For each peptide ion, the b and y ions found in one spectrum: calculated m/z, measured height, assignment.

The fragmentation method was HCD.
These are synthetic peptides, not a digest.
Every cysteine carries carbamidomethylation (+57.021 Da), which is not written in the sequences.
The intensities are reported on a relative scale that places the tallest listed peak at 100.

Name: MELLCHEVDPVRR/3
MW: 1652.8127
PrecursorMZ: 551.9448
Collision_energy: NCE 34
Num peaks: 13
175.119 60 y1
261.090 53 b2
264.174 100 y4++
374.174 6 b3
504.273 23 y8++
527.341 72 y4
584.288 53 y9++
640.830 45 y10++
642.368 7 y5
697.372 64 y11++
741.437 4 y6
761.893 33 y12++
1127.486 4 b9

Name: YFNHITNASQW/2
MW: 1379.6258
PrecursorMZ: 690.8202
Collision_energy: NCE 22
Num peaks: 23
205.097 100 y1
311.139 5 b2
333.156 45 y2
420.188 28 y3
425.182 1 b3
445.711 5 b7++
481.230 33 b8++
491.225 7 y4
524.746 28 b9++
535.754 2 y9++
562.241 10 b4
588.775 55 b10++
605.268 7 y5
675.325 28 b5
706.315 7 y6
776.373 26 b6
819.400 1 y7
890.416 26 b7
956.458 2 y8
961.453 90 b8
1048.485 66 b9
1070.501 4 y9
1176.543 90 b10

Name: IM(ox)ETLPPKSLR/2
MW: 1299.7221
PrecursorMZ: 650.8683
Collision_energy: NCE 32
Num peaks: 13
175.119 11 y1
261.127 20 b2
349.221 4 y6++
390.169 9 b3
456.287 2 y8++
491.217 9 b4
594.326 12 y10++
600.383 9 y5
604.301 3 b5
697.436 100 y6
810.520 14 y7
911.567 16 y8
1040.610 33 y9

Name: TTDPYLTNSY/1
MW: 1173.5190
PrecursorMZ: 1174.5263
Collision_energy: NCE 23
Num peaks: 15
269.113 1 y2
318.130 2 b3
383.156 2 y3
415.182 3 b4
484.204 7 y4
578.246 19 b5
597.288 23 y5
691.330 100 b6
760.351 3 y6
792.377 65 b7
857.404 76 y7
906.420 29 b8
972.431 20 y8
993.452 43 b9
1073.479 1 y9

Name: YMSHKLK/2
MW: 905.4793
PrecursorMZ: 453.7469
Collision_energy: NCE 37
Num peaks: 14
147.113 41 y1
260.197 30 y2
263.179 8 y4++
295.111 15 b2
306.695 13 y5++
372.215 10 y6++
382.143 1 b3
388.292 65 y3
519.202 7 b4
525.351 28 y4
612.383 100 y5
647.297 11 b5
743.423 44 y6
760.381 4 b6

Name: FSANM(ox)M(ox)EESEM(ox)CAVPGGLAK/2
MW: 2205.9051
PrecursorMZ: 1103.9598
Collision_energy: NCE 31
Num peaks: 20
147.113 1 y1
218.150 3 y2
235.108 1 b2
331.234 2 y3
388.255 3 y4
445.277 4 y5
542.330 100 y6
567.223 1 b5
641.398 5 y7
712.435 2 y8
843.301 1 b7
872.466 3 y9
972.344 1 b8
1019.501 3 y10
1148.544 2 y11
1235.576 5 y12
1364.618 3 y13
1493.661 2 y14
1640.696 1 y15
1665.590 1 b14

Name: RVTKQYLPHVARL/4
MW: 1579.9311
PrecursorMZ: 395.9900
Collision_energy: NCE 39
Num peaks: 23
132.102 4 y1
243.163 3 b4++
256.177 33 b2
288.203 6 y2
298.187 84 y5++
307.193 10 b5++
346.714 44 y6++
357.224 37 b3
359.240 54 y3
366.214 16 y9+++
388.724 6 b6++
403.256 2 y7++
458.309 100 y4
485.319 35 b4
548.817 1 y9++
562.322 4 b9++
595.367 44 y5
613.378 8 b5
692.420 71 y6
776.441 2 b6
805.504 10 y7
889.525 1 b7
968.568 3 y8

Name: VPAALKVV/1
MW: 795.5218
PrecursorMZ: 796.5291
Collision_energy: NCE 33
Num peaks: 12
197.128 14 b2
217.155 3 y2
268.166 24 b3
339.203 100 b4
345.250 29 y3
452.287 74 b5
458.334 8 y4
529.371 5 y5
580.382 76 b6
600.408 1 y6
679.450 63 b7
697.461 12 y7

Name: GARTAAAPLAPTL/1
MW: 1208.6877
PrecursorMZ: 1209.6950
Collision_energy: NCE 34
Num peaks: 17
129.066 3 b2
233.150 14 y2
285.167 34 b3
330.202 100 y3
386.215 17 b4
401.239 32 y4
457.252 14 b5
528.289 35 b6
599.326 56 b7
611.376 70 y6
682.413 12 y7
696.379 4 b8
809.463 25 b9
880.500 38 b10
977.553 5 b11
1078.600 16 b12
1081.636 8 y11

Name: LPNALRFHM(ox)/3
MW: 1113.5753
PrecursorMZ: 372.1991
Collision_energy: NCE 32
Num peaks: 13
166.053 100 y1
211.144 6 b2
303.112 24 y2
360.187 8 y5++
395.705 19 y6++
396.224 64 b4
450.181 9 y3
452.727 46 y7++
501.253 38 y8++
606.282 21 y4
719.366 39 y5
790.403 60 y6
904.446 82 y7